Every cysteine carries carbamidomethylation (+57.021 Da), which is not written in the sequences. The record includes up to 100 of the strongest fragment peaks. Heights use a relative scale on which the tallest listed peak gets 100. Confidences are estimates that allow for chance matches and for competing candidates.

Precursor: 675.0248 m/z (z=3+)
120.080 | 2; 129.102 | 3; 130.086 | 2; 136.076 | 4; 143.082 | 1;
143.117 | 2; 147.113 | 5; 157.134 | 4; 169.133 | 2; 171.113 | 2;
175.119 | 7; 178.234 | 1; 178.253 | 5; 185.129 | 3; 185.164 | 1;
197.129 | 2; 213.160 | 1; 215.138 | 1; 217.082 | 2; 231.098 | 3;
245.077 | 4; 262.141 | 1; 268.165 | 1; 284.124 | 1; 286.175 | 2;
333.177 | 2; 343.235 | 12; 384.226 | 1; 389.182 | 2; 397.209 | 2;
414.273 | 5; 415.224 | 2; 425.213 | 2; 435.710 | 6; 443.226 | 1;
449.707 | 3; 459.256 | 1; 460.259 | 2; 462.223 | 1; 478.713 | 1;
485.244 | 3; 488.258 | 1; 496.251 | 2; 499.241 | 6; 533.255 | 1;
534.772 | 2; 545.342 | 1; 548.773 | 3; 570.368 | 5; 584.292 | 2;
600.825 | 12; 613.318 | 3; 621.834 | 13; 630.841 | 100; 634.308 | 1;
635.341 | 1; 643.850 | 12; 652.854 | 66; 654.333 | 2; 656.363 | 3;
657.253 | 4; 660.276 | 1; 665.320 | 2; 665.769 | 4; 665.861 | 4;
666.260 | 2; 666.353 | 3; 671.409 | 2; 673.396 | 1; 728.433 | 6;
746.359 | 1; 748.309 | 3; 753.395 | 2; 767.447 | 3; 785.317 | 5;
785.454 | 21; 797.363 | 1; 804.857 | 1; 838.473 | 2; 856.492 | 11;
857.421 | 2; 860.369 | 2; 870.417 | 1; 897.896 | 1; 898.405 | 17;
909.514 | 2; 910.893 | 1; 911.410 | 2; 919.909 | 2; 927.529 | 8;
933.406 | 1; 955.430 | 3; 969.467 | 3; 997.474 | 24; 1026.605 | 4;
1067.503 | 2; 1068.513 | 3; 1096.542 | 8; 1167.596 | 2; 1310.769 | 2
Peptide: DEFAGHQLVVAAGGTGVAPVK
Estimated confidence: 99%
Modifications: none
Elemental formula: C90H143N25O28
Calculated mass: 2022.0534 Da
Mass error: -0.4 ppm
Bonds covered: 13 of 20
Residues whose order the peaks leave open: D1-E2, F3-Q7, G16-V17, P19-V20
Fragment matches: 147.113 y1, 343.235 y3, 414.273 y4, 570.368 y6, 671.409 y7, 728.433 y8, 785.454 y9, 856.492 y10, 927.529 y11, 1026.605 y12, 245.077 b2, 785.317 b7, 898.405 b8, 449.707 b8++, 997.474 b9, 499.241 b9++, 1096.542 b10, 548.773 b10++, 1167.596 b11, 584.292 b11++, 129.102 y1-H2O, 130.086 y1-NH3, 767.447 y9-H2O, 384.226 y9-H2O++, 838.473 y10-H2O, 909.514 y11-H2O, 217.082 a2, 870.417 a8, 268.165 internal VAP, 120.080 Imm-F

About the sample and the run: Material from Moorella thermoacetica ATCC 39073 was analysed. Sample conditions: strain: ATCC 39073. Protease for the digest: trypsin. Which instrument and fragmentation? Orbitrap Fusion Lumos and HCD.